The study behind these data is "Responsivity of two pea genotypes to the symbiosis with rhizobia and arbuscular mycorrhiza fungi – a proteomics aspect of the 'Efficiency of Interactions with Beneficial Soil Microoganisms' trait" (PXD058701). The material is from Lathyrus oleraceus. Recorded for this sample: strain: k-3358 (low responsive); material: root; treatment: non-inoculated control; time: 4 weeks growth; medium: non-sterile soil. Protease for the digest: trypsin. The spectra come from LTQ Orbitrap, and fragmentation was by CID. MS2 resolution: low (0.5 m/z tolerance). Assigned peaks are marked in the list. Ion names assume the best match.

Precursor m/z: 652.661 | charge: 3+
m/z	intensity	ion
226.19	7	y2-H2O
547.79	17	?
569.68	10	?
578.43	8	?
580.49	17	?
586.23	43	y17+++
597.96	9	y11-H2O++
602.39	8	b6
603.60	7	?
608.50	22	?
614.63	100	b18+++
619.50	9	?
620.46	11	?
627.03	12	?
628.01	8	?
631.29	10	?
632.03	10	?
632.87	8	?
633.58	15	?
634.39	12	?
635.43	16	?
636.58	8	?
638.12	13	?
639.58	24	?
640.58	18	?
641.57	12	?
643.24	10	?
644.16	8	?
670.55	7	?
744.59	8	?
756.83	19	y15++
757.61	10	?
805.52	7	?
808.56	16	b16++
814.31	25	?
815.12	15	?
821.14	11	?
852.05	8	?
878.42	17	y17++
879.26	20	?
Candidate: SIKDSAAASSSEEHSKPKP
Certainty: probable
PTMs: none; Backbone bonds with an ion: 5 of 18; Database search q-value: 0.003; From protein: Uncharacterized protein (KIW84_012826, A0A9D5BIT8); Organism: Pisum sativum; Measured neutral mass: 1954.961 Da; Order not fixed by the main ion series: S1-I2, K3-D4, S5-A6, A7-K16, P17-K18